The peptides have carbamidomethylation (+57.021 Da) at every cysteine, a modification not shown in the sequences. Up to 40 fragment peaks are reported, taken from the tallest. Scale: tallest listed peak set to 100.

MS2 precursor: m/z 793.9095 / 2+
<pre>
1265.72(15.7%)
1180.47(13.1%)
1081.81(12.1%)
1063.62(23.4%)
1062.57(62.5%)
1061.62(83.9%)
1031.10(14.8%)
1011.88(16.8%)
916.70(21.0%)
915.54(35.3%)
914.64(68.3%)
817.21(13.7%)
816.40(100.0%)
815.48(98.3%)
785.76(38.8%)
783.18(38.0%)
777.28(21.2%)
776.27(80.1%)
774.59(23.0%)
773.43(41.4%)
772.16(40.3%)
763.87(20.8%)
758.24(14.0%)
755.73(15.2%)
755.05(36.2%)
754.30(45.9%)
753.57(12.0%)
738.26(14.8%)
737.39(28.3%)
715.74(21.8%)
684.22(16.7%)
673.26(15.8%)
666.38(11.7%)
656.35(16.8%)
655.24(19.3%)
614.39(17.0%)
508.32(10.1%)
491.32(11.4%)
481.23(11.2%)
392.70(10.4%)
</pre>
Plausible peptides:
  ASYGFFVPVLETEK | strong
Elemental formula: C76H111N15O22; Monoisotopic mass: 1585.8028 Da; Share of listed intensity explained: 45%; Cleavages seen: 5 of 13; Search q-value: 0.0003; From protein: Beta-fructofuranosidase (KP509_20G018500, A0A8T2SHB2); Position in protein: 607-620; Organism: Ceratopteris richardii; Observed mass: 1585.804 Da; Order taken from the database: A1-Y3, G4-F5, P8-L10, E11-K14
Peaks accounted for: 508.32 [b5-H2O], 655.24 [b6-H2O], 673.26 [b6], 754.30 [b7-H2O], 772.16 [b7], 785.76 [prec-NH3^2+], 815.48 [y7], 914.64 [y8], 915.54 [y8 13C], 1061.62 [y9], 1062.57 [y9 13C], 1081.81 [b10], 1265.72 [y11]

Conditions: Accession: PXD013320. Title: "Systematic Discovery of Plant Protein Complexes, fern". The sample was sourced from Ceratopteris richardii. The protease used was trypsin. Instrument | Orbitrap Fusion. Fragments were measured at unit resolution, so match them within 0.5 m/z.